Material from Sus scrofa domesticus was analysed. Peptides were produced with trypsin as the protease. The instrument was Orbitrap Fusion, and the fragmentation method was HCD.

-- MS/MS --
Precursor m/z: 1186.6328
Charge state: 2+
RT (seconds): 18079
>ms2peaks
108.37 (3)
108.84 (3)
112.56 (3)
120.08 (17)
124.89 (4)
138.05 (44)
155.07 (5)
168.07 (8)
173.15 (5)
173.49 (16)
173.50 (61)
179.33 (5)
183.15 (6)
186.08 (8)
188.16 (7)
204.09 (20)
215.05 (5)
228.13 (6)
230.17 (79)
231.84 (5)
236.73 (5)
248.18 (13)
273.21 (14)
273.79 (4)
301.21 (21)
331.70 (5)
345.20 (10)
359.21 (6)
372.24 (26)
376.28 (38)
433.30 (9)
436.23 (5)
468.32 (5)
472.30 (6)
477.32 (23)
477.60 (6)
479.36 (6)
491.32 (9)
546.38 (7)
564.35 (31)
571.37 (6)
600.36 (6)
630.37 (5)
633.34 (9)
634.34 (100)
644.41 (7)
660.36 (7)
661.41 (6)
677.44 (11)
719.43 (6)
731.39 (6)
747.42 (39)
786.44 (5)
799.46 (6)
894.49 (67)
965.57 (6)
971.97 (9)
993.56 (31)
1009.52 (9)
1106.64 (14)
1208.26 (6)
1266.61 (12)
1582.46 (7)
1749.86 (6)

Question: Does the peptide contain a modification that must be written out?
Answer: Yes - a TMT 6/10/11-plex tag on the N-terminus, carbamidomethylation on C14 and a TMT 6/10/11-plex tag on K18.

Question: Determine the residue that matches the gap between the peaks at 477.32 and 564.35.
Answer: The separation is 87.03, consistent with serine (S) at residue mass 87.03.

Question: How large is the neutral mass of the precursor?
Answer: 2371.251 Da, found by subtracting 1.00728 from the m/z and multiplying the difference by 2.

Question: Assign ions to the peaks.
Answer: [(376.28, "y1 +K[TMT6plex]"), (477.32, "y2 +T"), (564.35, "y3 +S"), (677.44, "y4 +I"), (1009.52, "y7 +DGC[Carbamidomethyl]"), (1266.61, "y10 +GAE"), (301.21, "b1 +[TMT6plex]-A"), (372.24, "b2 +A"), (634.34, "b4 +FD"), (747.42, "b5 +I"), (894.49, "b6 +F"), (993.56, "b7 +V"), (1106.64, "b8 +L"), (273.21, "a1"), (491.32, "a3"), (719.43, "a5"), (965.57, "a7"), (120.08, "F immonium"), (230.17, "whole tag")]

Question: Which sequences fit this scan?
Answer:
#1 [TMT6plex]-AAFDIFVLGAEDGC[Carbamidomethyl]ISTK[TMT6plex] (99%)